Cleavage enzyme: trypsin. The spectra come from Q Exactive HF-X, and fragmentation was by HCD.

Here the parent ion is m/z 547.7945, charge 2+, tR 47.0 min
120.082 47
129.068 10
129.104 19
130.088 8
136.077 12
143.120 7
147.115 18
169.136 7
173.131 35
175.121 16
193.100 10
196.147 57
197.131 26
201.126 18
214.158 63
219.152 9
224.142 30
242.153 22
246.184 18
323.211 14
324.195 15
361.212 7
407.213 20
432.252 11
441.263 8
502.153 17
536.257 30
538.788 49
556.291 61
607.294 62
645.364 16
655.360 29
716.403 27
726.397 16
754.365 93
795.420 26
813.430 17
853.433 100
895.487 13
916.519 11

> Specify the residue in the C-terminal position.
R, that is, arginine.

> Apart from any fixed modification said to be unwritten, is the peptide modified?
No modifications to list.

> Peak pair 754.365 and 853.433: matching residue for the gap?
A gap of 99.068 fits valine (V), residue mass 99.068.

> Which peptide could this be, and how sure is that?
QIVFAEMTR
ID confidence: 99%

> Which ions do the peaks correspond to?
853.43 [y7] | 754.37 [y6] | 214.16 [a2] | 607.29 [y5] | 538.79 [precursor-H2O++] | 120.08 [imm. F] | 224.14 [b2-H2O] | 536.26 [y4] | 242.15 [b2] | 407.21 [y3] | 175.12 [y1] | 324.20 [b3-NH3] | 323.21 [b3-H2O]
Likely interfering peptide: RANVDVASLANVADVK (3+), giving 147.12 [y1] | 246.18 [y2] | 361.21 [y3] | 432.25 [y4] | 441.26 [b4] | 556.29 [b5] | 645.36 [y6] | 655.36 [b6] | 716.40 [y7] | 726.40 [b7] | 813.43 [b8] | 916.52 [y9]